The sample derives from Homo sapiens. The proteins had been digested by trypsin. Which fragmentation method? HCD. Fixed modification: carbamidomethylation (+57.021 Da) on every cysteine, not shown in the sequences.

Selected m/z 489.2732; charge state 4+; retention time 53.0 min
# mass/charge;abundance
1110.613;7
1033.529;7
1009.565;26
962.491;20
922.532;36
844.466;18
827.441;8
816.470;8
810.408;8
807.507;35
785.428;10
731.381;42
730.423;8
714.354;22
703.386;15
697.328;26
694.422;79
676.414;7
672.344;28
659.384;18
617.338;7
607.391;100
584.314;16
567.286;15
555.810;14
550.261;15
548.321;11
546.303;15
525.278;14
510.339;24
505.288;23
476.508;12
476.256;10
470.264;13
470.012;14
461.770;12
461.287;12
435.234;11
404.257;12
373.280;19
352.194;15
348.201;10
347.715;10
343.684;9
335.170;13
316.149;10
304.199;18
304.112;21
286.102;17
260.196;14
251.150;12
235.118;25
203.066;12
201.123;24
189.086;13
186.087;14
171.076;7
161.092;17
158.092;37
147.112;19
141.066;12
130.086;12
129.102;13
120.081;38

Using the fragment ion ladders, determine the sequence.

The neutral mass is 1953.064 Da for the 4+ precursor at m/z 489.2732.

y series | from C-terminus | start H2O + H+ (19.018):
y1 147.112: +128.094 = K
y2 260.196: +113.084 = L/I
y3 373.280: +113.084 = L/I
y4 510.339: +137.059 = H
y5 607.391: +97.052 = P
y6 694.422: +87.031 = S
y7 807.507: +113.085 = L/I
y8 922.532: +115.025 = D
y9 1009.565: +87.033 = S
y10 1110.613: +101.048 = T
Interval from the last y ion to the full peptide (MH+): 843.46 = unidentified residues

Here is the b series, read from the N-terminus and starting from a proton (1.007):
b2 186.087: +185.080 = tentatively A + N, or G + Q, order unknown
b? 584.314: +398.227 = unidentified residues
b? 731.381: +147.067 = F
b? 844.466: +113.085 = L/I

Together the steps give [185.080][398.227]FLTSDLSPHLLK, with each open stretch written as its mass. Leu and Ile weigh the same, so both are written L.

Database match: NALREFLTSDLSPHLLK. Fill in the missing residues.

185.080 = NA (calculated 185.080)
398.227 = LRE (calculated 398.228)
Total: 1953.068 Da calculated, 1953.064 Da from the precursor.

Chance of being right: 99%
Peaks accounted for: imm. F 120.08, y1-H2O+ 129.10, y1-NH3+ 130.09, y1+ 147.11, a2+ 158.09, internal TS-CO 161.09, internal TS-H2O 171.08, b2+ 186.09, internal TS 189.09, internal LS 201.12, internal SD 203.07, internal PH 235.12, internal HL 251.15, y2+ 260.20, internal TSD-H2O 286.10, internal TSD 304.11, y5++ 304.20, internal SDL 316.15, y6++ 347.72, internal PHL 348.20, y3+ 373.28, y7++ 404.26, internal LSPH 435.23, internal PHLL 461.29, y8++ 461.77, y9++ 505.29, y4+ 510.34, internal LREF 546.30, y10++ 555.81, b5-NH3+ 567.29, b5+ 584.31, y5+ 607.39, y6-H2O+ 676.41, y6+ 694.42, a6+ 703.39, b6-NH3+ 714.35, b6+ 731.38, y7+ 807.51, a7+ 816.47, b7-NH3+ 827.44, b7+ 844.47, y8+ 922.53, y9+ 1009.57, y10+ 1110.61